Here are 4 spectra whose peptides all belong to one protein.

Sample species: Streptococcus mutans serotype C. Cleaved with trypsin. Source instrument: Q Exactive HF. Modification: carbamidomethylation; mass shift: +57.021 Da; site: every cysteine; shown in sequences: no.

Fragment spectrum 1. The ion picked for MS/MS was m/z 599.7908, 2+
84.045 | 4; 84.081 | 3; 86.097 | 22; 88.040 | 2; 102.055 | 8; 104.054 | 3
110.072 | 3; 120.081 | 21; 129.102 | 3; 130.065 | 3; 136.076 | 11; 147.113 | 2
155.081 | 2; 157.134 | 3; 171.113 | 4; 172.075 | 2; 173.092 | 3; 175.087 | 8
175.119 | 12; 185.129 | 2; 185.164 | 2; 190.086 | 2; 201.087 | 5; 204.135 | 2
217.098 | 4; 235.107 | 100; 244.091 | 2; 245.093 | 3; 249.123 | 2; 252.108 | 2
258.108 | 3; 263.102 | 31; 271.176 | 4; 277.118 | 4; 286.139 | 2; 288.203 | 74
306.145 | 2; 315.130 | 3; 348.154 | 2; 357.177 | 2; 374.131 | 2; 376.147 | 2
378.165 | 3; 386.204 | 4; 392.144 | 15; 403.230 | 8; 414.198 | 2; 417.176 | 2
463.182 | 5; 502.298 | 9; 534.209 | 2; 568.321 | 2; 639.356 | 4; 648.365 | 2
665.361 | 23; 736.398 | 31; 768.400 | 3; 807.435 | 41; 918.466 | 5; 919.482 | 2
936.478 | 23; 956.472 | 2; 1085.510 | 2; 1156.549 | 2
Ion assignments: 175.119 -> y1, 288.203 -> y2, 403.230 -> y3, 502.298 -> y4, 665.361 -> y5, 736.398 -> y6, 807.435 -> y7, 936.478 -> y8, 263.102 -> b2, 392.144 -> b3, 463.182 -> b4, 271.176 -> y2-NH3, 386.204 -> y3-NH3, 918.466 -> y8-H2O, 245.093 -> b2-H2O, 374.131 -> b3-H2O, 88.040 -> a1, 235.107 -> a2, 173.092 -> internal EA-CO, 201.087 -> internal EA, 249.123 -> internal FE-CO, 277.118 -> internal FE, 306.145 -> internal AAY, 348.154 -> internal FEA, 378.165 -> internal YVD, 84.045 -> imm. E-H2O, 86.097 -> imm. L/I, 102.055 -> imm. E, 120.081 -> imm. F, 136.076 -> imm. Y
Top candidate: DFEAAYVDIR (0.99)
Probably co-isolated: LGADAVIAEGMEAGGHIGK, charge 3, m/z 599.30; its peaks: 147.113 -> y1, 171.113 -> b2, 204.135 -> y2, 357.177 -> b4, 568.321 -> y6, 639.356 -> y7, 768.400 -> y8, 1085.510 -> y11

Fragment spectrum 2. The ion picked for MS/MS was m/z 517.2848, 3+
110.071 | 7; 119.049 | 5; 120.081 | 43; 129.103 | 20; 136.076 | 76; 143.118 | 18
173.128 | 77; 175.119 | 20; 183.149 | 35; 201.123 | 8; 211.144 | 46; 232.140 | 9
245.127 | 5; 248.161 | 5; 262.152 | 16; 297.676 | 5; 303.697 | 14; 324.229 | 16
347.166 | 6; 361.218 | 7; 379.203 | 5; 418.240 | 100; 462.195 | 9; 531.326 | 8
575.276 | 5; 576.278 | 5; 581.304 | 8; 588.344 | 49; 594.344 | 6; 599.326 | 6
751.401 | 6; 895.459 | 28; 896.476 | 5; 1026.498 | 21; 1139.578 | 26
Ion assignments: 175.119 -> y1, 262.152 -> y2, 361.218 -> y3, 418.240 -> y4, 531.326 -> y5, 588.344 -> y6, 751.401 -> y7, 895.459 -> y9, 1026.498 -> y10, 1139.578 -> y11, 201.123 -> b2, 245.127 -> y2-NH3, 173.128 -> a2, 183.149 -> internal IP-CO, 211.144 -> internal IP, 324.229 -> internal IPI, 136.076 -> imm. Y
Top candidate: SIPIIMGSYGIGVSR (0.99)

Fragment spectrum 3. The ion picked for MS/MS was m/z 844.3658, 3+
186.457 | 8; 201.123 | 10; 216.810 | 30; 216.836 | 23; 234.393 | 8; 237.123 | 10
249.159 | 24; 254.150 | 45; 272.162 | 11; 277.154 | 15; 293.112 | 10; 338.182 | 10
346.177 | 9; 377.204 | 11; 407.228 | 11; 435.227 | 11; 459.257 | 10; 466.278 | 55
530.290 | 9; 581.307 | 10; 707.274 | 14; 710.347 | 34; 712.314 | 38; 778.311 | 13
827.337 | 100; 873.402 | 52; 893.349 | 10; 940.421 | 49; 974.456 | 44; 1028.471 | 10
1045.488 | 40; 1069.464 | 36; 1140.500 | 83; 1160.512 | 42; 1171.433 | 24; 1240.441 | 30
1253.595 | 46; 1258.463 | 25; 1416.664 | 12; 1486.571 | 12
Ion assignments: 466.278 -> y3, 581.307 -> y4, 710.347 -> y5, 873.402 -> y6, 974.456 -> y7, 1045.488 -> y8, 1160.512 -> y9, 707.274 -> b6, 778.311 -> b7, 893.349 -> b8, 1171.433 -> b10, 1258.463 -> b11, 1486.571 -> b13, 1028.471 -> y8-NH3, 1240.441 -> b11-H2O
Top candidate: DGYSFHADYDSLDATYEDYRK (0.90)

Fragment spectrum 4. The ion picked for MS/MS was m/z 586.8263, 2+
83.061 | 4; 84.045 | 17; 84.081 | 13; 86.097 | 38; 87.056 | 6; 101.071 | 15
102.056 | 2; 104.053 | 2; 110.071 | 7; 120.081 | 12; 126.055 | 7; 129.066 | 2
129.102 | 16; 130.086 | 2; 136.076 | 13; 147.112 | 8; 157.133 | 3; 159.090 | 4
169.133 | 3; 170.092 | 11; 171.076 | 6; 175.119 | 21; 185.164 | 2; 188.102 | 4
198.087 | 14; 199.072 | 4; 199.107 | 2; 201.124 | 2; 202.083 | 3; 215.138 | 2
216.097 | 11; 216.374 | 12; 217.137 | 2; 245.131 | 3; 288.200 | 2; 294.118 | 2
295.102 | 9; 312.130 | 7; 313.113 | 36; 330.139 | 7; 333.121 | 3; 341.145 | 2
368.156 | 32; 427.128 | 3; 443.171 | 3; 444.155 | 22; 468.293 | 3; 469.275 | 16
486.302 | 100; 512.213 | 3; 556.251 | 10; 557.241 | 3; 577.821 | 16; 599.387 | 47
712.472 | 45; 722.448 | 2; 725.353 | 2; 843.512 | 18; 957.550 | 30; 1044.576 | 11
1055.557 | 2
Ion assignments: 175.119 -> y1, 288.200 -> y2, 486.302 -> y4, 599.387 -> y5, 712.472 -> y6, 843.512 -> y7, 957.550 -> y8, 1044.576 -> y9, 216.097 -> b2, 330.139 -> b3, 468.293 -> y4-H2O, 469.275 -> y4-NH3, 198.087 -> b2-H2O, 199.072 -> b2-NH3, 312.130 -> b3-H2O, 313.113 -> b3-NH3, 443.171 -> b4-H2O, 444.155 -> b4-NH3, 556.251 -> b5-H2O, 557.241 -> b5-NH3, 101.071 -> a1, 188.102 -> a2, 577.821 -> prec-H2O^2, 199.107 -> internal PT, 202.083 -> internal SN, 215.138 -> internal TL, 217.137 -> internal ML-CO, 245.131 -> internal ML, 333.121 -> internal SNM, 84.045 -> imm. Q-NH3, 86.097 -> imm. L/I, 87.056 -> imm. N, 104.053 -> imm. M
Top candidate: QSNMLIPTLR (0.99)

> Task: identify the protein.
Proline--tRNA ligase (proS, Q8DSJ9).

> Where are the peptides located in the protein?
QSNMLIPTLR (3-12), DGYSFHADYDSLDATYEDYRK (159-179), DFEAAYVDIR (413-422), SIPIIMGSYGIGVSR (470-484).

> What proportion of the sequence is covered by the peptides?
They account for 56 of the protein's 616 residues (9%).